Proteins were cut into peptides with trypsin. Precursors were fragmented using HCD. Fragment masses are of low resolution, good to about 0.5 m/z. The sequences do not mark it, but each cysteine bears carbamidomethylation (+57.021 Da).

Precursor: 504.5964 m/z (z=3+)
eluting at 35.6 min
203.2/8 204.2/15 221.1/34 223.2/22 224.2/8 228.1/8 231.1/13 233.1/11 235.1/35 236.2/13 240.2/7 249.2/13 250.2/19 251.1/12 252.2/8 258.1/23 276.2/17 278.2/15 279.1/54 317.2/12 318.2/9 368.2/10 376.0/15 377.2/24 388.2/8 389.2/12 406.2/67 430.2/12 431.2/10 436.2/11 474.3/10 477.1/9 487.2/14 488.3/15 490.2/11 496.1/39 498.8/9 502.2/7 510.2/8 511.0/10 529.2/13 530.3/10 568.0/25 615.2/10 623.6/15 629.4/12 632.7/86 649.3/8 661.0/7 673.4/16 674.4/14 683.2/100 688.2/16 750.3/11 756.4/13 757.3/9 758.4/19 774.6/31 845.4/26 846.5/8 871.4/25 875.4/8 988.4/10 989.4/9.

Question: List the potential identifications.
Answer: FTEDRLPYLTEK [very high, 99%]

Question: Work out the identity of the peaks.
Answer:
mz,ion
221.1,a2
231.1,b2-H2O
249.2,b2
258.1,y2-H2O
276.2,y2
376.0,y6^2+
377.2,y3
430.2,b7^2+
490.2,y4
498.8,precursor-H2O^3+
510.2,y8^2+
568.0,y9^2+
632.7,y10^2+
649.3,b5
683.2,y11^2+ or b11^2+
750.3,y6

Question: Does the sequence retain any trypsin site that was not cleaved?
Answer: Yes, 1; the enzyme did not cut after R5.

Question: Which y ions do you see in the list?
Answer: y2, y3, y4, y6, y8, y9 and y10.

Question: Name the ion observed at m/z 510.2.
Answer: m/z 510.2 is labelled y8^2+, which refers to the last 8 residues (RLPYLTEK), charge 2+.

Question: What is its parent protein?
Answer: HTH-type transcriptional regulator KipR (kipR, P42968), residues 224 to 235.